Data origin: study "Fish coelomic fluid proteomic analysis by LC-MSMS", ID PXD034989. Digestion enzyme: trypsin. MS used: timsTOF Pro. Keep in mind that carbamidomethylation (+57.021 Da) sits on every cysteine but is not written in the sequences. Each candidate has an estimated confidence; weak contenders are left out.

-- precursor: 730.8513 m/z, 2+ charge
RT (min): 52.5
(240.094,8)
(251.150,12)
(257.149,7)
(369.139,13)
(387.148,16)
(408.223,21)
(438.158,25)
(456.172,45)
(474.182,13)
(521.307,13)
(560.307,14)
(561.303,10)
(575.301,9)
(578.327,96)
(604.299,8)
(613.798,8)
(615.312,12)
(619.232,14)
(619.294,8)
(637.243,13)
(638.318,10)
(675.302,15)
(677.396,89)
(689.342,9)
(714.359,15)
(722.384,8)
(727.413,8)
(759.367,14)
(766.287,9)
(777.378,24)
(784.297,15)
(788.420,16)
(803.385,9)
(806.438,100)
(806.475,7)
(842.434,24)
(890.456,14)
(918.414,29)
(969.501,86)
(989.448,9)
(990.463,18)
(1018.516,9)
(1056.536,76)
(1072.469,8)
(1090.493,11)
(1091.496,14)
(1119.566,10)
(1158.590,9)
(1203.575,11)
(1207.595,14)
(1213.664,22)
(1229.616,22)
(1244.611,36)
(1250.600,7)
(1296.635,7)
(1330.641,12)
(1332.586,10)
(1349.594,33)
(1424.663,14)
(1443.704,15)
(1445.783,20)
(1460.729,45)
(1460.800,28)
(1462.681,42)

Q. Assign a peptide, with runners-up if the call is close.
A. ESSTSYEVGLNFK (confidence 99%)

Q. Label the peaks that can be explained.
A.
387.148 → b4-H2O
408.223 → y3
474.182 → b5-H2O
521.307 → y4
561.303 → y5-NH3
578.327 → y5
637.243 → b6-H2O
677.396 → y6
766.287 → b7-H2O
784.297 → b7
788.420 → y7-H2O
806.438 → y7
969.501 → y8
1056.536 → y9
1244.611 → y11

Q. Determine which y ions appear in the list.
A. y3, y4, y5, y6, y7, y8, y9 and y11.

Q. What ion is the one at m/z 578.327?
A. Peak at m/z 578.327, assigned y5: the last 5 residues (GLNFK), charge 1+.

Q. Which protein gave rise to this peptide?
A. Complement component C9 (A0A8C2DHD6, Cyprinus carpio), residues 234 to 246; the same sequence is also encoded elsewhere (other genes: 7).

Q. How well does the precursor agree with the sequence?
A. Error in ppm: +3.4 (calculated m/z 730.8488).